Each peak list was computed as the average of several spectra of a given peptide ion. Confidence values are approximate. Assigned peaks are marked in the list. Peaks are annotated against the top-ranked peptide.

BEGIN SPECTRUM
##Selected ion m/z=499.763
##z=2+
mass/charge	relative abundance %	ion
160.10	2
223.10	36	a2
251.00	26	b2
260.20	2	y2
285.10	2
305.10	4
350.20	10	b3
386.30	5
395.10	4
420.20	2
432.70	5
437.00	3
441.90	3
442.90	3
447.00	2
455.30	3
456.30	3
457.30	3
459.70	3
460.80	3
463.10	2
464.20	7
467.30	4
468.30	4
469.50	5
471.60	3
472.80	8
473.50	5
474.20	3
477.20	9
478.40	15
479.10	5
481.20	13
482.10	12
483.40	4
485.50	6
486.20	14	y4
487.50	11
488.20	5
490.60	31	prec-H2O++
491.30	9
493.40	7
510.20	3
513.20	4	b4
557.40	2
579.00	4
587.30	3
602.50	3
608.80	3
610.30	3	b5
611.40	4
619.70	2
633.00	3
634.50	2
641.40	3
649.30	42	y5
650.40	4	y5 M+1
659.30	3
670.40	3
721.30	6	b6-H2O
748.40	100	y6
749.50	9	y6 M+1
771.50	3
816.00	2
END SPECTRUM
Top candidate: SYVYPEIK 99%
PTMs: none | Molecular formula: C48H71N9O14 | Bonds covered: 5 of 7 | Protein: Probable nucleolar complex protein 14 (nop14, O43051) | Protein positions: 515-522 | Stretches of unproven order: S1-Y2, I7-K8

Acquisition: The sample was prepared from Schizosaccharomyces pombe. The technique used to fragment the peptides was CID. Fragment masses are of low resolution, good to about 0.5 m/z.